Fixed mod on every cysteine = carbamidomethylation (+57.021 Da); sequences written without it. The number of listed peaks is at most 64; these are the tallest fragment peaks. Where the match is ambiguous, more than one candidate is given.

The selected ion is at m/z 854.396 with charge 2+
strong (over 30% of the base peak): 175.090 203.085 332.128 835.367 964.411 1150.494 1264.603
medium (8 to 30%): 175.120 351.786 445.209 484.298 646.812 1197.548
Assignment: AMEIIWEATMNNER, probability 0.99
Chemical formula: C72H114N20O24S2
Backbone bonds with an ion: 7 of 13
Stretches of unproven order: A1-M2, A8-E13
Annotation: a2 at 175.090, y1 at 175.120, b2 at 203.085, b3 at 332.128, b4 at 445.209, y7 at 835.367, y8 at 964.411, y9 at 1150.494

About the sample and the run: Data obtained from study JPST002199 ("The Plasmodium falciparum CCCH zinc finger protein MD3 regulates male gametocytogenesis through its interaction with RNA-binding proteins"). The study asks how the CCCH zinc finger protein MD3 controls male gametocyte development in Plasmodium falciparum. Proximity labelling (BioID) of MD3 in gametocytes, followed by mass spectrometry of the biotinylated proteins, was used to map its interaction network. Sample details: organism: Plasmodium falciparum. Proteins were proteolysed with trypsin. These are HCD spectra.